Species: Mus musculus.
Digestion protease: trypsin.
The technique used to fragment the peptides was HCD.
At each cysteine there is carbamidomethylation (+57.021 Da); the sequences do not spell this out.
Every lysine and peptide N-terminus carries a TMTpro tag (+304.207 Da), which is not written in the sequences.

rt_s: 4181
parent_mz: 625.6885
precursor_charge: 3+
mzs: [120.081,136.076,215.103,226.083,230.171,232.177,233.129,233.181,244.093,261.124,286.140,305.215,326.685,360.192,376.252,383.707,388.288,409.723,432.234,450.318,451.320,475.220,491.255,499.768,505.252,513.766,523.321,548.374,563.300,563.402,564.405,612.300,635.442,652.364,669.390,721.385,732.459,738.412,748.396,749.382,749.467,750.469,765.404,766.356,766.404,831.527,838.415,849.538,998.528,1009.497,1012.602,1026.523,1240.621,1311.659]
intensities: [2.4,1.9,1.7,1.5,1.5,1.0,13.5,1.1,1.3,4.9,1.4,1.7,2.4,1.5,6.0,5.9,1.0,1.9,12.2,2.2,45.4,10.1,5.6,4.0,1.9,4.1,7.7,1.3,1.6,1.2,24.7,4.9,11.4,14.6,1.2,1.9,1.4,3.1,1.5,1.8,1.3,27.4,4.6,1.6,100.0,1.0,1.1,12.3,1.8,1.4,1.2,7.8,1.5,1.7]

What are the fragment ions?
- y1 +K, 451.320
- y2 +I, 564.405
- y3 +A, 635.442
- y4 +D, 750.469
- y5 +V, 849.538
- y6 +Y, 1012.602
- b1 +A, 376.252
- b2 +F, 523.321
- b3 +E, 652.364
- b4 +N, 766.404
- b6 +PY, 1026.523
- b8 +VD, 1240.621
- b9 +A, 1311.659
- y4-H2O, 732.459
- y5-H2O, 831.527
- b4-H2O, 748.396
- b4-NH3, 749.382
- b6-NH3, 1009.497
- a4, 738.412
- a6, 998.528
- int VD, 215.103
- int EN-H2O, 226.083
- int PY-CO, 233.129
- int EN, 244.093
- int PY, 261.124
- int VDA, 286.140
- int PYV, 360.192
- int PYVD, 475.220
- immonium F, 120.081
- immonium Y, 136.076
- cleaved tag, 305.215

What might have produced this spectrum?
AFENPYVDAIK (confidence 99%)

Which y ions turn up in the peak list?
y1, y2, y3, y4, y5 and y6.

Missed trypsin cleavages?
No, none.

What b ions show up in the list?
b1, b2, b3, b4, b6, b8 and b9.

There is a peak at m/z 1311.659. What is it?
m/z 1311.659 is due to b9, that is, the first 9 residues (AFENPYVDA), charge 1+.